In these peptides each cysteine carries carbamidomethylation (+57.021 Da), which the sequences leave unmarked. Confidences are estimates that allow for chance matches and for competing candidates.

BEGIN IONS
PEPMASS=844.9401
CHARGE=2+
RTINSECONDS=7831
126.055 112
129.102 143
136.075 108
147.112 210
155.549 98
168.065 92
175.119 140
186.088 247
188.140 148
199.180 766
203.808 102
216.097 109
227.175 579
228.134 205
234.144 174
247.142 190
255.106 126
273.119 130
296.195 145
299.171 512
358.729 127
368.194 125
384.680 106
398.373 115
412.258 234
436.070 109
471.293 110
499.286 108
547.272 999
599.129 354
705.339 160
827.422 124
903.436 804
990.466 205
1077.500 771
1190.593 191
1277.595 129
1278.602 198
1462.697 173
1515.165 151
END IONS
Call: ILGQSISSPTGTPSESK (almost certain, 99%)
Formula: C71H121N19O28
Calculated mass: 1687.8628 Da
Error: +1.7 ppm
Cleavages seen: 10 of 16
Precursor neutral mass: 1687.866 Da
Residues the ladder does not order: G3-Q4, P9-T10, G11-T12, P13-E15
Explained peaks: 547.272 y5; 903.436 y9; 1077.500 y11; 199.180 a2; 227.175 b2; 299.171 LGQ internal; 186.088 GQ internal; 412.258 b4; 147.112 y1; 990.466 y10; 1190.593 y12; 234.144 y2; 1462.697 y15; 705.339 y7; 129.102 y1-H2O; 273.119 GQS internal; 255.106 GQS-H2O internal; 471.293 a5; 216.097 QS internal; 499.286 b5

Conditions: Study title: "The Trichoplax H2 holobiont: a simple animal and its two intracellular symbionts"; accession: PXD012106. Sample source (organism): Trichoplax sp. H2. Recorded for this sample: material: whole animals. The protease used was trypsin. How were the spectra acquired? On Q Exactive, using HCD.